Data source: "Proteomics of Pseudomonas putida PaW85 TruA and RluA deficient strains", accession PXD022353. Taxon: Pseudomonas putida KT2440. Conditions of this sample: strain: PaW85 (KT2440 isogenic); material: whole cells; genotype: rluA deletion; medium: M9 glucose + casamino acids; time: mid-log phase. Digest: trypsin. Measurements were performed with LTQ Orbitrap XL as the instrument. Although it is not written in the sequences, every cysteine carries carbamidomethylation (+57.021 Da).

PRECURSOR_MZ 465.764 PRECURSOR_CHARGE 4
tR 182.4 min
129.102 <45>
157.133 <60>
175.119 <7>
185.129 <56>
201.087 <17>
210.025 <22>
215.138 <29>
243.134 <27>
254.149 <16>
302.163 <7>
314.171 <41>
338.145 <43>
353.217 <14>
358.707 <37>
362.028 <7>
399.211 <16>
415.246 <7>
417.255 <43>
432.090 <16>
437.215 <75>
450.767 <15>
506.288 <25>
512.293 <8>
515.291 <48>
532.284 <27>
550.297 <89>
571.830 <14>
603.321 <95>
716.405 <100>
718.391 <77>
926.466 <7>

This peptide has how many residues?
Length: 17 residues.

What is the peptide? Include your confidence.
AEHVLPAIEAILADNRK (high)

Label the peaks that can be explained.
129.102 y1-H2O, 157.133 int AI-CO, 185.129 int AI, 201.087 b2, 215.138 int IE-CO, 243.134 int IE, 302.163 y5++, 314.171 int AIE, 338.145 b3, 358.707 y6++, 415.246 y7++, 417.255 y3, 437.215 b4, 450.767 y8++, 506.288 y9-H2O++, 515.291 y9++, 532.284 y4, 550.297 b5, 571.830 y10++, 603.321 y5, 716.405 y6, 718.391 b7

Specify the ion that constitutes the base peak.
Peak at m/z 716.405, assigned y6: the last 6 residues (LADNRK), charge 1+.

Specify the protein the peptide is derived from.
oligopeptidase A (prlC, Q88RN3), residues 21 to 37.